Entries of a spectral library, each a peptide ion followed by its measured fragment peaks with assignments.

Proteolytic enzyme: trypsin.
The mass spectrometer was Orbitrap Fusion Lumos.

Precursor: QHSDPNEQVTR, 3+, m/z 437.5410
100.979=5
101.070=4 a1
102.055=19 immonium E
103.768=4
110.071=6 immonium H
116.070=4
129.065=7
129.102=16
132.591=5
146.059=7
147.112=6
158.092=6 y1-NH3
163.086=7
163.811=5
175.118=36 y1
178.189=12
212.103=7 PN internal
220.119=8
221.102=8
234.596=8 b4++
248.114=15 b2-H2O
249.097=27 b2-NH3
259.140=13 y2-NH3
276.166=64 y2
296.121=8
323.134=9 PNE-H2O internal
336.130=9 b3-NH3
341.146=8 PNE internal
375.234=78 y3
389.674=12
433.150=12
450.171=44 b4-H2O
451.156=60 b4-NH3
468.184=30 b4
475.810=8
486.269=10 y4-NH3
503.292=32 y4
597.293=8
632.337=24 y5
661.262=17 b6-H2O
873.501=100
Assignment confidence: secure

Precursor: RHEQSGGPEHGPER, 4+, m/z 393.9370
101.070=4 immonium Q
102.055=11 immonium E
110.071=29 immonium H
127.086=7
129.065=4
129.102=36
130.086=21
131.081=4
133.589=3
136.076=6
139.097=3
147.113=25
147.587=4 b2++
155.081=4
155.118=8
175.119=15 y1
199.107=8
200.138=4
213.123=3
220.621=5
227.103=6
238.118=6
240.134=6
256.128=7
258.144=9
262.139=3
294.169=10 b2
298.151=9 y5++
304.161=5 y2
311.170=10
314.169=4
314.669=6
339.166=5
347.192=7
367.160=18
372.169=5
385.172=5
385.711=7
400.231=8
401.227=17
410.201=7
423.206=5 b3
438.197=26
440.214=13
458.233=39 y4
476.230=4
511.247=13
531.283=5
535.231=4
538.263=4
539.244=5
567.243=27
587.268=6
595.299=8 y5
604.289=5
614.280=9
627.324=3
628.331=6
640.294=12 y12++
695.322=4 b6
695.332=10
713.345=100
735.325=3 b7-NH3
752.342=17 b7
Assignment confidence: secure

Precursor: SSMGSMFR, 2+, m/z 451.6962
102.055=7
104.053=34 immonium M
110.071=3
120.081=6 immonium F
127.122=2
129.066=9
129.101=2
130.086=2
136.076=7
143.082=7
143.117=4
147.076=22 a2
155.117=6
157.060=2 b2-H2O
158.092=3 y1-NH3
166.085=5
171.111=2
175.071=12 b2
175.118=14 y1
181.096=3
183.113=10
189.069=3 MG internal
190.096=2
191.084=7
207.968=2
209.091=5
211.107=3
226.153=5
255.144=3
258.088=4 SMG-H2O internal
272.171=6
276.100=4 SMG internal
282.181=3
288.101=3 b3-H2O
305.161=7 y2-NH3
306.176=5
319.681=2
322.185=5 y2
325.222=9
341.693=3
353.218=3
355.658=2 y6-H2O++
385.255=5
389.219=4
395.163=2
412.753=4
436.200=2 y3-NH3
472.286=45
530.304=4
540.257=17 y4
571.355=4
579.266=6 y5-H2O
580.255=4 y5-NH3
597.279=100 y5
611.349=4
643.380=2
654.390=16
682.385=16
725.428=58
728.319=55 y6
740.439=2
781.453=10
797.338=2 y7-H2O
815.354=5 y7
Assignment confidence: secure

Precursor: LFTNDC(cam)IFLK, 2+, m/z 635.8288
110.071=4
120.081=88 immonium F
129.102=8 y1-H2O
130.086=8 y1-NH3
136.075=2
147.113=24 y1
176.107=4
202.082=5
211.180=2
216.098=4 TN internal
221.128=7 FT-CO internal
233.164=93 a2
246.126=2 C(cam)I-CO internal
249.123=6 FT internal
260.196=14 y2
261.159=31 b2
274.122=4 C(cam)I internal
276.065=4 DC(cam) internal
287.171=4
298.137=3
299.098=2
315.166=3
331.125=7 TND internal
348.150=2
362.208=3 b3
389.149=5 DC(cam)I internal
390.105=6 NDC(cam) internal
400.146=4
407.265=34 y3
412.181=3
421.188=5 C(cam)IF internal
474.130=2
478.192=4 FTND internal
491.153=10 TNDC(cam) internal
495.218=2
496.206=3
503.189=5 NDC(cam)I internal
513.231=4
520.347=9 y4
536.216=3 DC(cam)IF internal
576.241=2
587.214=2
604.236=8
631.392=5
638.227=2
643.274=3
650.261=4
680.378=22 y5
716.262=5
723.313=4 a6
733.291=12 b6-H2O
751.307=9 b6
795.406=23 y6
827.513=32
846.373=6 b7-H2O
892.422=4 y7-NH3
909.448=39 y7
992.473=3
993.460=8
1010.496=100 y8
1020.479=14
1139.553=21 y9-H2O
1157.561=21 y9
1252.635=7
Assignment confidence: secure

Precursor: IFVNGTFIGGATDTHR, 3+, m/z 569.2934
120.081=29 immonium F
172.071=2 NG internal
175.119=6 y1
214.118=3 VN internal
219.149=5 FV-CO internal
221.128=1 TF-CO internal
233.164=35 a2
247.144=2 FV internal
249.123=1 TF internal
255.108=7 NGT-H2O internal
261.159=21 b2
271.139=1 VNG internal
273.119=4 NGT internal
288.134=4
306.145=1 y5-H2O++
312.177=2 y2
327.163=2
337.150=2
354.176=2
360.226=1 b3
361.185=1 FVN internal
372.189=1 VNGT internal
379.184=1 y7++
385.149=3
402.177=7
403.162=3
413.224=12 y3
420.187=3 NGTF internal
456.224=1
457.211=1
484.218=3
491.259=1
498.235=1
501.239=4
505.277=1
515.260=1
516.247=3
519.256=2
528.252=6 y4
533.270=2
587.320=1
597.303=1
614.325=4 b6-H2O
629.299=15 y5
648.307=2
664.821=1 y13-H2O++
665.314=2 y13-NH3++
700.335=6 y6
705.847=1
757.357=18 y7
761.394=1 b7-H2O
762.386=2 b7-NH3
779.395=1
796.369=5 y8-H2O
797.359=4 y8-NH3
814.378=100 y8
910.440=1 y9-NH3
927.463=33 y9
1074.531=20 y10
1175.578=3 y11
1232.604=7 y12
1346.639=5 y13
1427.697=3 y14-H2O
1445.707=3 y14
Assignment confidence: secure

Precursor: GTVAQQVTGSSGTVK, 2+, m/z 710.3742
101.071=2 immonium Q
129.102=1 y1-H2O
141.065=1 b2-H2O
147.113=2 y1
159.076=2 b2
171.112=1 VA internal
173.128=1 TV-CO internal
175.119=2
183.076=1
200.103=3 AQ internal
201.123=1 TV internal
212.139=1
240.098=1
240.134=15 b3-H2O
246.181=2 y2
257.124=1 QQ internal
258.145=4 b3
294.181=2
299.170=1 VAQ internal
301.187=1 a4
311.170=2 b4-H2O
328.162=2 AQQ internal
329.181=6 b4
339.162=1
369.178=1
381.212=2
382.216=2
404.252=2 y4
417.216=1
439.229=4 b5-H2O
440.216=1 b5-NH3
457.237=1 b5
473.196=1
491.280=3 y5
493.246=1
510.272=2
554.257=1
572.267=2
578.313=2 y6
585.294=2 b6
613.276=2
635.333=9 y7
692.373=2
693.339=3
700.334=1
718.369=2 y8-H2O
736.382=21 y8
817.434=1 y9-H2O
835.449=15 y9
928.468=1
945.495=2 y10-H2O
946.484=8 y10-NH3
963.507=12 y10
1056.530=2
1073.559=5 y11-H2O
1074.542=7 y11-NH3
1091.566=6 y11
1145.582=1 y12-NH3
1162.601=6 y12
1418.726=100
Assignment confidence: secure